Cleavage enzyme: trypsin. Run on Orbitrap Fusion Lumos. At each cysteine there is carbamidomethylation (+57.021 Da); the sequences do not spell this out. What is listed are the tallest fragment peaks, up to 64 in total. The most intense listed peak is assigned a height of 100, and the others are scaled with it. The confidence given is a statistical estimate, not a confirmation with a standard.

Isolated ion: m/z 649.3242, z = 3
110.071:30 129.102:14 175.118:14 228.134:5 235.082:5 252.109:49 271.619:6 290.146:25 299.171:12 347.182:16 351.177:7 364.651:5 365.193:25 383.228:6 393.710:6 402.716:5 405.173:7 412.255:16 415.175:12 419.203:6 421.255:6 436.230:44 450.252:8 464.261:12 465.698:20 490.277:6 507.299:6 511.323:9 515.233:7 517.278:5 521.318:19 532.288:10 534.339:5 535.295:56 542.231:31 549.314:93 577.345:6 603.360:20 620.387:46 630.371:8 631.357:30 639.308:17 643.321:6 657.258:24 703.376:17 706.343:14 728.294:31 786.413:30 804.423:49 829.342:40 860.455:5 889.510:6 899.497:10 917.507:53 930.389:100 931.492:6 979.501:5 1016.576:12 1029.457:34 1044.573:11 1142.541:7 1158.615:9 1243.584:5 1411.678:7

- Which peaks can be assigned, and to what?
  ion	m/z
y1	175.118
y2	290.146
y3	405.173
y4	542.231
y4^2+	271.619
y5	657.258
y6	728.294
y6^2+	364.651
y7	829.342
y7^2+	415.175
y8	930.389
y8^2+	465.698
y9	1029.457
y9^2+	515.233
y10	1142.541
y11	1243.584
y13	1411.678
y13^2+	706.343
b7	703.376
b8	804.423
b8^2+	402.716
b9	917.507
b10	1016.576
b5-H2O	517.278
b8-H2O	786.413
b8-H2O^2+	393.710
b9-H2O	899.497
b9-H2O^2+	450.252
a9	889.510
p-H2O^3+	643.321
internal-PATL	383.228
imm. H	110.071

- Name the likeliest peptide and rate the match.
  - KGVSYPATLVTTADHDDR (prob. 99%)

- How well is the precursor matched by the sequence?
  Error -1.7 ppm vs. calculated m/z 649.3253.